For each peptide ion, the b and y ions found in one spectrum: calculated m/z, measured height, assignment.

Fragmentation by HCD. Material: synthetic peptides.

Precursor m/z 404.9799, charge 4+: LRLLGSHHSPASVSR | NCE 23
131.579/1 = y2++
175.119/33 = y1
181.113/44 = y3++
192.142/3 = b3++
224.629/80 = y4++
248.684/3 = b4++
262.151/480 = y2
270.192/10 = b2
305.515/5 = b8+++
308.674/105 = y6++
320.711/3 = b6++
326.502/2 = y9+++
334.526/91 = b9+++
352.190/21 = y7++
355.513/5 = y10+++
361.219/324 = y3
366.877/109 = b10+++
374.520/8 = y11+++
383.277/43 = b3
389.240/14 = b7++
390.556/346 = b11+++
412.214/9 = y12+++
419.567/119 = b12+++
420.720/12 = y8++
448.251/931 = y4
449.909/2 = y13+++
452.590/3 = b13+++
457.770/130 = b8++
481.600/3 = b14+++
489.249/25 = y9++
496.361/15 = b4
501.286/999 = b9++
519.289/138 = y5
532.765/13 = y10++
549.812/37 = b10++
553.382/18 = b5
561.276/73 = y11++
585.331/349 = b11++
616.341/31 = y6
628.847/160 = b12++
640.414/10 = b6
678.381/3 = b13++
703.373/8 = y7
777.473/43 = b7
840.432/4 = y8
914.532/7 = b8
1001.564/6 = b9

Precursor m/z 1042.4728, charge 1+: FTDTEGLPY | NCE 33
182.081/21 = y1
249.123/243 = b2
279.134/999 = y2
364.150/155 = b3
392.218/64 = y3
465.198/119 = b4
594.241/36 = b5
651.262/147 = b6
764.346/51 = b7

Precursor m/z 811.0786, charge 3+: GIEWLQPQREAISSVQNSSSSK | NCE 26
147.113/116 = y1
171.113/210 = b2
234.145/90 = y2
300.155/167 = b3
486.235/234 = b4
495.241/57 = y5
505.741/68 = y10++
599.319/150 = b5
609.284/120 = y6
619.320/63 = b10++
654.838/292 = b11++
711.380/135 = b12++
727.377/132 = b6
737.342/294 = y7
740.374/63 = y14++
836.411/154 = y8
852.929/999 = y16++
916.958/480 = y17++
923.443/155 = y9
973.500/486 = y18++
1010.475/607 = y10
1066.540/248 = y19++
1123.559/145 = y11
1131.062/157 = y20++
1308.670/77 = b11

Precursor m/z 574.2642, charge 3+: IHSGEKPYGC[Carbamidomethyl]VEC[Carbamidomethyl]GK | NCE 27
147.113/14 = y1
204.134/14 = y2
251.150/353 = b2
338.182/37 = b3
364.165/36 = y3
375.201/8 = b7++
376.657/5 = y6++
456.732/21 = b8++
485.243/4 = b9++
493.208/20 = y4
524.246/15 = b5
535.226/73 = y9++
565.258/19 = b10++
592.276/19 = y5
599.273/36 = y10++
614.793/8 = b11++
652.341/18 = b6
679.314/13 = b12++
692.305/93 = y12++
735.821/999 = y13++
752.307/17 = y6
787.840/9 = b14++
804.351/34 = y14++
809.328/57 = y7
972.391/21 = y8
1069.444/106 = y9

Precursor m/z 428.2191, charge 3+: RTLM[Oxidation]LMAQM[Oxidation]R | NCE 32
175.119/470 = y1
186.124/49 = b3++
258.156/126 = b2
259.641/390 = b4++
261.129/28 = y4++
322.154/56 = y2
371.240/931 = b3
417.222/10 = b7++
450.213/152 = y3
518.276/999 = b4
521.250/730 = y4
554.769/10 = b9++
631.360/689 = b5
652.291/188 = y5
762.400/46 = b6
765.375/83 = y6

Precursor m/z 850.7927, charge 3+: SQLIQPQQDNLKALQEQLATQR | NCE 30
175.119/26 = y1
216.098/86 = b2
303.178/9 = y2
329.182/207 = b3
404.225/33 = y3
442.266/106 = b4
475.262/57 = y4
570.325/66 = b5
588.346/25 = y5
643.365/18 = y11++
699.907/7 = y12++
716.405/50 = y6
756.928/13 = y13++
814.442/26 = y14++
845.448/58 = y7
878.471/49 = y15++
942.500/24 = y16++
973.506/106 = y8
982.016/35 = b17++
991.027/999 = y17++
1055.056/49 = y18++
1086.590/59 = y9
1111.598/95 = y19++
1157.627/109 = y10
1285.722/51 = y11
1398.806/10 = y12
1512.849/17 = y13

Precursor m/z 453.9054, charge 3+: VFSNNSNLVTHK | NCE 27
147.113/44 = y1
242.648/6 = y4++
247.144/175 = b2
284.172/89 = y2
299.190/13 = y5++
334.176/12 = b3
356.211/10 = y6++
385.219/230 = y3
399.727/23 = y7++
456.749/81 = y8++
484.288/209 = y4
513.770/130 = y9++
557.286/999 = y10++
562.262/40 = b5
597.372/111 = y5
607.302/5 = b11++
630.820/568 = y11++
649.294/10 = b6
711.415/113 = y6
763.337/18 = b7
798.447/107 = y7
876.421/13 = b8
912.490/108 = y8
1026.533/33 = y9
1113.565/13 = y10

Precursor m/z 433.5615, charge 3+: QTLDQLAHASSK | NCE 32
147.113/345 = y1
161.092/18 = y3++
230.114/82 = b2
234.145/271 = y2
265.140/486 = y5++
300.659/248 = y6++
321.177/428 = y3
343.198/11 = b3
392.214/773 = y4
421.230/124 = y8++
478.743/543 = y9++
529.273/805 = y5
535.285/133 = y10++
576.786/45 = b11++
585.809/22 = y11++
586.283/36 = b5
600.310/999 = y6
699.367/8 = b6
713.394/500 = y7
841.453/57 = y8
956.480/134 = y9

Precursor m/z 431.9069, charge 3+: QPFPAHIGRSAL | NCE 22
132.102/15 = y1
308.692/18 = y6++
377.222/71 = y7++
412.741/67 = y8++
461.267/999 = y9++
503.294/71 = y5
534.801/272 = y10++
581.809/9 = b11++
583.327/18 = y11++
616.378/76 = y6
753.437/12 = y7
824.474/12 = y8

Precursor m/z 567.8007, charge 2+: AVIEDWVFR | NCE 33
171.113/466 = b2
175.119/107 = y1
284.197/82 = b3
304.171/6 = y4++
322.187/129 = y2
413.239/13 = b4
421.256/114 = y3
482.748/46 = y7++
528.266/10 = b5
607.335/471 = y4
714.346/5 = b6
722.362/715 = y5
851.405/978 = y6
964.489/999 = y7
1063.557/15 = y8